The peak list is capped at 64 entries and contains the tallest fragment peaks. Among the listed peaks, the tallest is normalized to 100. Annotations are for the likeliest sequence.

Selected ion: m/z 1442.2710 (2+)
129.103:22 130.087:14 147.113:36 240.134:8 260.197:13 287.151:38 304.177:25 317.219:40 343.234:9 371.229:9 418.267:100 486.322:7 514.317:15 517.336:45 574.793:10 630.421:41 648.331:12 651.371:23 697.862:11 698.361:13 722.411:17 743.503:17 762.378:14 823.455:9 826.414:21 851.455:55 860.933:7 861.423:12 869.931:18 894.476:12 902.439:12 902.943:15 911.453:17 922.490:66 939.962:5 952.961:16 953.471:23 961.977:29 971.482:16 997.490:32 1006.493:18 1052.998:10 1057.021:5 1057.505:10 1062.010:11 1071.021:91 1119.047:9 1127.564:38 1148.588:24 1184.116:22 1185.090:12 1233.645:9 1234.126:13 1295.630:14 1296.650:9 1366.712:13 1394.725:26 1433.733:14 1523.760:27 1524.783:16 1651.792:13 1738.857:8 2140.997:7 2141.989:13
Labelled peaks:
147.113 → y1
260.197 → y2
317.219 → y3
418.267 → y4
517.336 → y5
630.421 → y6
743.503 → y7
304.177 → b2
514.317 → b4
651.371 → b5
722.411 → b6
851.455 → b7
922.490 → b8
1148.588 → b10
1394.725 → b12
1523.760 → b13
762.378 → b13(2+)
826.414 → b14(2+)
1738.857 → b15
869.931 → b15(2+)
1006.493 → b18(2+)
1071.021 → b19(2+)
1127.564 → b20(2+)
1184.116 → b21(2+)
1233.645 → b22(2+)
129.103 → y1-H2O
130.087 → y1-NH3
287.151 → b2-NH3
860.933 → b15-H2O(2+)
861.423 → b15-NH3(2+)
911.453 → b16-H2O(2+)
961.977 → b17-H2O(2+)
997.490 → b18-H2O(2+)
1062.010 → b19-H2O(2+)
1119.047 → b20-NH3(2+)
486.322 → a4
823.455 → a7
371.229 → int LVTG
Proposed peptide: FRPIHAEAPEFVEQSTTAEILVTGIK
How sure: 0.99
Modified residues: none
Molecular formula: C131H207N33O40
Precursor error: +3.3 ppm
Source protein: ATP synthase subunit beta, mitochondrial (atp-2, P23704)
Residues: 152-177
Residues whose order the peaks leave open: F1-R2, P3-I4, P9-E10, F11-V12, T16-A18

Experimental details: Source species: Neurospora crassa. Experimental condition: strain: FGSC 2489; genotype: wild type; medium: Vogel's salts, pre-grown on 2% sucrose; treatment: cellobiose; dose: 0.5%; time: 2 minute. The enzyme used for digestion was trypsin. The data come from Q Exactive.